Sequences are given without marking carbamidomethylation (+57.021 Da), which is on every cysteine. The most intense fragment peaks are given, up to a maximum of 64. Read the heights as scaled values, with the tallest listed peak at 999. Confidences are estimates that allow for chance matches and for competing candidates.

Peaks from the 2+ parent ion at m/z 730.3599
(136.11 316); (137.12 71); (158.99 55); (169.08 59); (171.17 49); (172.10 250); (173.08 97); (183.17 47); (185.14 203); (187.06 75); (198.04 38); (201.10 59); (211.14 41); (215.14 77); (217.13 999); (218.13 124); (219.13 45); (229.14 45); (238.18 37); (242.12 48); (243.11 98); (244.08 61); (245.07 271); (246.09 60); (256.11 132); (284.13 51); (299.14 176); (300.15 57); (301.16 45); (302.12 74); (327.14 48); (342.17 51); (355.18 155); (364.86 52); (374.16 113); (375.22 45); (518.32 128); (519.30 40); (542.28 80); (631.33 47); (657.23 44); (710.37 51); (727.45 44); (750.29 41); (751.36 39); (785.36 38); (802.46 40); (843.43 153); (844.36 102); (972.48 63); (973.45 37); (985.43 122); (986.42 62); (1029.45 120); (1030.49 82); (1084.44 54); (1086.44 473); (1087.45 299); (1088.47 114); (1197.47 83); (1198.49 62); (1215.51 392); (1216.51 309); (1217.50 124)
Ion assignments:
m/z 185.14: y1
m/z 256.11: y2
m/z 355.18: y3
m/z 518.32: y4
m/z 631.33: y5
m/z 364.86: y6^2+
m/z 843.43: y7
m/z 972.48: y8
m/z 1029.45: y9
m/z 1086.44: y10
m/z 1215.51: y11
m/z 245.07: b2
m/z 374.16: b3
m/z 238.18: y2-18
m/z 710.37: y6-18
m/z 1197.47: y11-18
m/z 217.13: a2
m/z 136.11: Imm-Y
m/z 519.30: y4 13C
m/z 844.36: y7 13C
m/z 973.45: y8 13C
m/z 1030.49: y9 13C
m/z 1216.51: y11 13C
Sequence: MLEGGEDPLYVAR(+10.01)
Estimated confidence: 99%
PTMs: a heavy SILAC label on R13; Elemental formula: C57[13C]6H100N12[15N]4O21S; Calculated mass: 1458.7052 Da; Precursor error: +0.0 ppm; Matched intensity: 58%; Source protein: ATPase WRNIP1 (WRNIP1, Q96S55); Taxon: Homo sapiens; Precursor neutral mass: 1458.705 Da; Order not fixed by the main ion series: M1-L2

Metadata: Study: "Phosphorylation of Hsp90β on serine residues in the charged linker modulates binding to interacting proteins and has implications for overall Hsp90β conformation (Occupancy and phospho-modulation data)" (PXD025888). Biological source: Homo sapiens. The instrument in this experiment was Orbitrap Fusion. Fragment m/z values are accurate only to about 0.5.